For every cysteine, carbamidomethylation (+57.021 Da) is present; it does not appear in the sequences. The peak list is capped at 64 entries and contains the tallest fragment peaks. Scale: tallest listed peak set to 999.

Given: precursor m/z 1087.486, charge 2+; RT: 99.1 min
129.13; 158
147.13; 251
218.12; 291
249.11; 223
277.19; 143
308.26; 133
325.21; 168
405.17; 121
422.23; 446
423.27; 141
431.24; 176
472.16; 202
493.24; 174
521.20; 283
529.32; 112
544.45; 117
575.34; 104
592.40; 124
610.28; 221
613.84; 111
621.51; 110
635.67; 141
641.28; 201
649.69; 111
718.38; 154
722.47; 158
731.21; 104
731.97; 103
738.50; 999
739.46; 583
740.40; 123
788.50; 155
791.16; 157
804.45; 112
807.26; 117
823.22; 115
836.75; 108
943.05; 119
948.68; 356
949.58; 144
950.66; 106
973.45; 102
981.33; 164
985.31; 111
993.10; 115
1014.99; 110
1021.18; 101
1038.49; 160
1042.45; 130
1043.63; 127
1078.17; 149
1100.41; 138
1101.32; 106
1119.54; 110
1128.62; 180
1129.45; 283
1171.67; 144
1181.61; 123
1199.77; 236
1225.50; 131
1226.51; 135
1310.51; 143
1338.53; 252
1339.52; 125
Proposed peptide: FEGS[Phospho]DDDENHPLPPLNVAK
Match probability: 99%
Could also be: none in contention
Mods: phosphorylation on S4; Elemental formula: C91H137N24O36P; Theoretical neutral mass: 2172.9365 Da; Intensity explained: 44%; Cleavages seen: 10 of 18; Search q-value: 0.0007; Source protein: Serine/threonine protein kinase KIN1 (KIN1, P13185); Taxon: Saccharomyces cerevisiae; Neutral mass: 2172.957 Da
Assigned peaks: 147.13: y1+, 218.12: y2+, 431.24: y4+, 544.45: y5+, 641.28: y6+, 738.50: y7+, 948.68: y9+, 1199.77: y11+, 722.47: y13++, 277.19: b2+, 731.21: b6+, 1226.51: b10+, 129.13: y1-H2O+, 1225.50: b11-H3PO4+, 1338.53: b12-H3PO4+, 718.38: b13-H3PO4++, 249.11: a2+, 1038.49: p-H3PO4++, 739.46: y7+ isotope, 1339.52: b12-H3PO4+ isotope

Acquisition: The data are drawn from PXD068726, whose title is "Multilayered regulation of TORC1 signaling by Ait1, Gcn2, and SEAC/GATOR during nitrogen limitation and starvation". Source organism: Saccharomyces cerevisiae. The digest was prepared with trypsin. MS instrument: Orbitrap Fusion Lumos. Fragment m/z values are accurate only to about 0.5.